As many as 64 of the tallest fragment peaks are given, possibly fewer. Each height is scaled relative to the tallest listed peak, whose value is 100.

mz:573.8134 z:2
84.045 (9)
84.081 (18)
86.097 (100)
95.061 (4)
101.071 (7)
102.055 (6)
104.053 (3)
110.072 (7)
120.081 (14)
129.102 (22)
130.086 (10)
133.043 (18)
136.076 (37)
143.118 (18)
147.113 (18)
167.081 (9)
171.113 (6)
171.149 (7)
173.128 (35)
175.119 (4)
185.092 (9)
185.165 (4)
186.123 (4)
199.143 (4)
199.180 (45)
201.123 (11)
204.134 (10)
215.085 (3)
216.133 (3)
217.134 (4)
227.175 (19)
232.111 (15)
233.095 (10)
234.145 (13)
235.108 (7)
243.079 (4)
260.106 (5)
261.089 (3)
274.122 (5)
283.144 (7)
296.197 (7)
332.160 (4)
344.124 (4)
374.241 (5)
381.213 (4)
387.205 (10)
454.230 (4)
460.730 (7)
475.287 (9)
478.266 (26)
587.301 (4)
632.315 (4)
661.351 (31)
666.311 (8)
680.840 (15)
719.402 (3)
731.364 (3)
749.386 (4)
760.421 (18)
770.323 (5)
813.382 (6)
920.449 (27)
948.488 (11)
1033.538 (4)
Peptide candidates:
* ILC[Carbamidomethyl]VGETGLGK | about even, 50%
* ILC[Carbamidomethyl]VGETGIGK | about even, 50%
The sequence fits with Ile and with Leu.
Annotation for the first candidate:
84.05 → imm E-H2O
84.08 → imm K-NH3
86.10 → imm L/I
102.06 → imm E
129.10 → y(1)-H2O
130.09 → y(1)-NH3
133.04 → imm C(cam)
143.12 → int GL-CO
147.11 → y(1)
171.11 → int GL
186.12 → y(2)-H2O
199.18 → a(2)
204.13 → y(2)
227.18 → b(2)
232.11 → int C[Carbamidomethyl]V-CO
260.11 → int C[Carbamidomethyl]V
274.12 → int LC[Carbamidomethyl]
374.24 → y(4)
387.21 → b(3)
460.73 → y(9)++
475.29 → y(5)
587.30 → y(6)-NH3
661.35 → y(7)
760.42 → y(8)
920.45 → y(9)
1033.54 → y(10)

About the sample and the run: The sample originates from Homo sapiens. The sample: material: peripheral blood mononuclear cell nuclear extract; treatment: none (nuclear proteome); extract: nuclear extract, FASP digest; method: label-free, SAX fractionation; fraction: SAX pH 8. The technique used to fragment the peptides was HCD.